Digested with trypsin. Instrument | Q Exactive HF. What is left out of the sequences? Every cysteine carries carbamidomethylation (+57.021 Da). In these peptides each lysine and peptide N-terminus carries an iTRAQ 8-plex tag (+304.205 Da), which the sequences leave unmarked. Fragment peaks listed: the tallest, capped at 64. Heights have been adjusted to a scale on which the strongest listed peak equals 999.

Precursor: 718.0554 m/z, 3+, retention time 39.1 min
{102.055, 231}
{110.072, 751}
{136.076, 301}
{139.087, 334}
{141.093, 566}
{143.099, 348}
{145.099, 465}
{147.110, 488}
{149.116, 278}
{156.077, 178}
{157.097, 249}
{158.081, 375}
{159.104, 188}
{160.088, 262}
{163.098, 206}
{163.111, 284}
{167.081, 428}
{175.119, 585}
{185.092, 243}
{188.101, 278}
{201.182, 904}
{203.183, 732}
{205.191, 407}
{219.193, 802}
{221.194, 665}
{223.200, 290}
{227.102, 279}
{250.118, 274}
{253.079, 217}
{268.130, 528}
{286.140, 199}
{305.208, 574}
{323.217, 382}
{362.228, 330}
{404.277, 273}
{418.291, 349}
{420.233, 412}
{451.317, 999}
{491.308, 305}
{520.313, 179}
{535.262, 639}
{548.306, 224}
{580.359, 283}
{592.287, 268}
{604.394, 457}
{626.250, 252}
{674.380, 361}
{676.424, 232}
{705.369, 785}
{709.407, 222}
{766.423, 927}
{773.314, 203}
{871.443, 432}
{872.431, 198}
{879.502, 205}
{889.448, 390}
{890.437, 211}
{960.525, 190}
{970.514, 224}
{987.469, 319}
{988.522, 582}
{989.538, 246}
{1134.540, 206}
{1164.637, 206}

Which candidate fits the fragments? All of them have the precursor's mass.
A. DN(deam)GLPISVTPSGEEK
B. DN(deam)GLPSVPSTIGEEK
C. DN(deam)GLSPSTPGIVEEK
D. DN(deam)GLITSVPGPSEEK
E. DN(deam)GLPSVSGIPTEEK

Candidate B, DN(deam)GLPSVPSTIGEEK. Count the b and y ions that match: 8 for A, 12 for B, 8 for C, 7 for D and 10 for E.

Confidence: very high, 99%
Fragment ions: imm E at 102.055, int N(deam)GL at 286.140, b1 at 420.233, y1 at 451.317, b2 at 535.262, y2 at 580.359, b3 at 592.287, b4 at 705.369, y3 at 709.407, y4 at 766.423, b6-18 at 871.443, b6-17 at 872.431, y5 at 879.502, b6 at 889.448, a7 at 960.525, b7-18 at 970.514, b7 at 988.522, y8 at 1164.637